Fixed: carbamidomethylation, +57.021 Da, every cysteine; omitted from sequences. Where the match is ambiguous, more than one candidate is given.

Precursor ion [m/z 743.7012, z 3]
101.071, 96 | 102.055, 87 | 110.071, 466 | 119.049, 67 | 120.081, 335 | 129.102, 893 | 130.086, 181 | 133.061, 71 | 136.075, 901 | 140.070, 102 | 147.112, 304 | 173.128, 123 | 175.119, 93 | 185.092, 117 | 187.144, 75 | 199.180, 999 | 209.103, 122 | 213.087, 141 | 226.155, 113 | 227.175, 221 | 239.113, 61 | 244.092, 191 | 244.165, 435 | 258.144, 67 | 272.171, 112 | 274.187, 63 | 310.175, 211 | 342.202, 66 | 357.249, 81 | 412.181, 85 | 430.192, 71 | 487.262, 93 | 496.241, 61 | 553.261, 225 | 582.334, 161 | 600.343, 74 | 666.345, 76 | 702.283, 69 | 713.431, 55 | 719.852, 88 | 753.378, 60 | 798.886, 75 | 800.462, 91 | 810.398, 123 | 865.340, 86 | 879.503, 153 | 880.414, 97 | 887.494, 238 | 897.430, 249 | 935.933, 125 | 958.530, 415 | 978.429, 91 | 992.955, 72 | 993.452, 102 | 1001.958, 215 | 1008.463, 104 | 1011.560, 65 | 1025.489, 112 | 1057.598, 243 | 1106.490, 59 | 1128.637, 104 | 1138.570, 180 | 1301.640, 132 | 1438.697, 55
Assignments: {"y(1) +K": 147.112, "y(2) +Y": 310.175, "y(4) +GE": 496.241, "y(5) +G": 553.261, "y(6) +L": 666.345, "y(7) +S": 753.378, "y(8) +G": 810.398, "y(9) +S": 897.430, "y(10) +Q": 1025.489, "y(11) +L": 1138.570, "y(12) +Y": 1301.640, "y(13) +H": 1438.697, "y(13)^2": 719.852, "y(15)^2 +GT": 798.886, "y(16)^2 +Y": 880.414, "y(18)^2 +DQ": 1001.958, "b(2) +LI": 227.175, "b(3) +D": 342.202, "y(1)-18": 129.102, "y(1)-17": 130.086, "y(10)-17": 1008.463, "y(17)-17^2": 935.933, "y(18)-18^2": 992.955, "y(18)-17^2": 993.452, "a(2)": 199.180, "internal TH": 239.113, "internal DQ": 244.092, "internal GSL": 258.144, "immonium Q": 101.071, "immonium E": 102.055, "immonium H": 110.071, "immonium Y": 136.075}
Shortlist:
1. LIDQYGTHYLQSGSLGGEYK | 99%
Modifications: none
Bonds covered: 16 of 19
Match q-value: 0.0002
Order not shown by the fragments: G6-T7, G17-E18

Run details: The protein sample was treated with trypsin for digestion. Source instrument: Q Exactive HF-X.